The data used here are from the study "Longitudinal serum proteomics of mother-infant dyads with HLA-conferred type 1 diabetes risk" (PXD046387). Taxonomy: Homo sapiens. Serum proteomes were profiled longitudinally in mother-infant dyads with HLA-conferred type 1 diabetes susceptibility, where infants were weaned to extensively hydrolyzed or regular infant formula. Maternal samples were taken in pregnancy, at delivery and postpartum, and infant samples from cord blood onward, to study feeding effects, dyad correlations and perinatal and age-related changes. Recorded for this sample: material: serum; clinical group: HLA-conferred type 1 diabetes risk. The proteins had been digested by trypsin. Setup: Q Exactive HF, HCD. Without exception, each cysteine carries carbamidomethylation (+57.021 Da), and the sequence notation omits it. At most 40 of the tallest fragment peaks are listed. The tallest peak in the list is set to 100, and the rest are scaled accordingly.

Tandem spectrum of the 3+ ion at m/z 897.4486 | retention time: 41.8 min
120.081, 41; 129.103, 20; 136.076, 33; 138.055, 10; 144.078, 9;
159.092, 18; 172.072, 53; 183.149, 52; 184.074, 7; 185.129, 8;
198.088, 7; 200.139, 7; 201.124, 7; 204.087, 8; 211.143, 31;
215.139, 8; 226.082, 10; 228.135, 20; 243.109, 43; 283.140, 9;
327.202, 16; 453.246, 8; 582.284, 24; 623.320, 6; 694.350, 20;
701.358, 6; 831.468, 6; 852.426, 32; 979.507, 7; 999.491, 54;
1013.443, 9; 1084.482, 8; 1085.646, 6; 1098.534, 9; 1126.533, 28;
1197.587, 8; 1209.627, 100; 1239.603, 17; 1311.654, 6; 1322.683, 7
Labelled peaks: 623.320: y_5, 694.350: y_6, 852.426: y_8, 999.491: y_9, 1209.627: y_11, 172.072: b_1, 243.109: b_2, 129.103: y_1-18, 226.082: b_2-17, 144.078: a_1, 183.149: int. IP-28, 211.143: int. IP, 228.135: int. GGI, 283.140: int. PGQ, 453.246: int. PGQGL, 120.081: imm(F), 136.076: imm(Y), 159.092: imm(W)
Leading candidate: (carb)-QAPGQGLEWMGGIIPIFGTANYAQK, probability 0.40